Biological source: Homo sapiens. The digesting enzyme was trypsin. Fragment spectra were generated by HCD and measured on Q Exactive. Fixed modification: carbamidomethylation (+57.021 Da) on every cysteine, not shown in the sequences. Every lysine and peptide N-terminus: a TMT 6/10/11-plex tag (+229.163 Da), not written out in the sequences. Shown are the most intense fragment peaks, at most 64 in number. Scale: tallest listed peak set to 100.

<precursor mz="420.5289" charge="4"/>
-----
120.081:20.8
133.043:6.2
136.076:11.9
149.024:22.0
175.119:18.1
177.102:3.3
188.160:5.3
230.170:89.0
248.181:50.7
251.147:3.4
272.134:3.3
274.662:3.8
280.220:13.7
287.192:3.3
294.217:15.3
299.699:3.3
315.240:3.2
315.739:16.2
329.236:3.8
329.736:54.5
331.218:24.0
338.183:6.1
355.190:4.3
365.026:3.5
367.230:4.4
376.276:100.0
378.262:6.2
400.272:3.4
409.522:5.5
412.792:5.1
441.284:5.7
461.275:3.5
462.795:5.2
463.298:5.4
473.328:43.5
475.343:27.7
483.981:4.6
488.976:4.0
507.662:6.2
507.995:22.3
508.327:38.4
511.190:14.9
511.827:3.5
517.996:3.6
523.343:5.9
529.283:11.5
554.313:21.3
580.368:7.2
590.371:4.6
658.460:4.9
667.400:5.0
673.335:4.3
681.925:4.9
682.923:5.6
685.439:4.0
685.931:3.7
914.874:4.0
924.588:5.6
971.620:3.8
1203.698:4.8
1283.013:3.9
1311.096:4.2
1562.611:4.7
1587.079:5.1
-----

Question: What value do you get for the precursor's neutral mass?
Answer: A neutral mass of 1678.086 Da follows from (m/z − 1.00728) × 4.

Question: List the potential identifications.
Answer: KAPPPTRPK 95%

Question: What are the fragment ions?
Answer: [(376.28, "y1"), (230.17, "whole tag"), (329.74, "b2++"), (473.33, "y2"), (294.22, "b1++"), (378.26, "b3++"), (924.59, "y6"), (463.30, "y6++ M+1"), (462.80, "y6++"), (658.46, "b2")]